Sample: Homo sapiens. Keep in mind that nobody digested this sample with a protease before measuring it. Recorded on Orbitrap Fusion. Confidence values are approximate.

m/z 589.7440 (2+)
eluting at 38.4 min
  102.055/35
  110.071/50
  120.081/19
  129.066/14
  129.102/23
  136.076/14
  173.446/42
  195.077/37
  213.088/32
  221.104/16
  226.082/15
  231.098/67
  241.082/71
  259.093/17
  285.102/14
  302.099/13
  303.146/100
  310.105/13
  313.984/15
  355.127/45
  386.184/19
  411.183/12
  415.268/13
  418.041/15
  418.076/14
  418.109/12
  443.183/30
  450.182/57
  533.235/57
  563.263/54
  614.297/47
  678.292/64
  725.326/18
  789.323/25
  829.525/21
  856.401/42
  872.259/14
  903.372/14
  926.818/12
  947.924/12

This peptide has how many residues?
The peptide is 9 residues long.

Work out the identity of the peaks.
102.055 is a1 | 110.071 is immonium H | 120.081 is immonium F | 231.098 is a2 | 241.082 is b2-H2O | 259.093 is b2 | 285.102 is M[+15.9949]H internal | 303.146 is y2 | 355.127 is b3-H2O | 386.184 is y3-CH4SO | 450.182 is y3 | 563.263 is y4 | 614.297 is y5-CH4SO | 678.292 is y5 | 789.323 is y6-NH3 | 856.401 is y7-CH4SO | 903.372 is y7-NH3

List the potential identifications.
EENQDLM[+15.9949]HF, 0.99

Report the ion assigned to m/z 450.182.
The peak at m/z 450.182 comes from y3, that is, the last 3 residues (MHF), charge 1+.

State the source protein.
Glutamine and serine-rich protein 1 (QSER1, Q2KHR3), residues 1061 to 1069.

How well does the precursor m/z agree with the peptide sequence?
By calculation the m/z is 589.7428, which means an error of +2.1 ppm.

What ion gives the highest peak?
m/z 303.146 is y2: the last 2 residues (HF), charge 1+.